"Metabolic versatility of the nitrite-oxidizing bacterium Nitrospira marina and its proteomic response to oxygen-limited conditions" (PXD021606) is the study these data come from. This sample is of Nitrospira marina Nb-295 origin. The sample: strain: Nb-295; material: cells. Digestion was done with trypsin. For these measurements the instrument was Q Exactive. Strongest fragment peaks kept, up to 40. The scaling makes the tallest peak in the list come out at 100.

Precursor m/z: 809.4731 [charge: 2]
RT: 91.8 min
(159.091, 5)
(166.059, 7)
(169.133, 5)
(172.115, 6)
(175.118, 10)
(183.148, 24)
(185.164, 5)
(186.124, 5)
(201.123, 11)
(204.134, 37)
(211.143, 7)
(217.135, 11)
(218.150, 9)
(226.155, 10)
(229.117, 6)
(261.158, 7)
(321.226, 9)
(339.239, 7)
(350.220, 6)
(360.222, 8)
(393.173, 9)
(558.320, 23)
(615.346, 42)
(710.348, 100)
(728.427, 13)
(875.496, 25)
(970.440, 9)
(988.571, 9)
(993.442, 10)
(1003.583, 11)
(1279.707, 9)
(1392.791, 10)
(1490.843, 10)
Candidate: KPIGSFIFLGPTGVGK
Probability correct: 0.99
Mods: none
Calculated mass: 1616.9290 Da
Mass error: +1.6 ppm
Share of listed intensity explained: 54%
Bond coverage: 9 of 15
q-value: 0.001
Order not fixed by the main ion series: K1-P2, G4-F6, P11-T12, G13-V14, G15-K16
Fragment assignments:
(159.091, 5) <?>
(166.059, 7) <?>
(169.133, 5) <?>
(172.115, 6) <?>
(175.118, 10) <?>
(183.148, 24) <internal PI-28>
(185.164, 5) <?>
(186.124, 5) <y2-18>
(201.123, 11) <?>
(204.134, 37) <y2>
(211.143, 7) <internal PI>
(217.135, 11) <?>
(218.150, 9) <?>
(226.155, 10) <b2>
(229.117, 6) <?>
(261.158, 7) <internal FI>
(321.226, 9) <b3-18>
(339.239, 7) <b3>
(350.220, 6) <?>
(360.222, 8) <y4>
(393.173, 9) <?>
(558.320, 23) <y6>
(615.346, 42) <y7>
(710.348, 100) <?>
(728.427, 13) <y8>
(875.496, 25) <y9>
(970.440, 9) <?>
(988.571, 9) <y10>
(993.442, 10) <?>
(1003.583, 11) <b9>
(1279.707, 9) <y13>
(1392.791, 10) <y14>
(1490.843, 10) <?>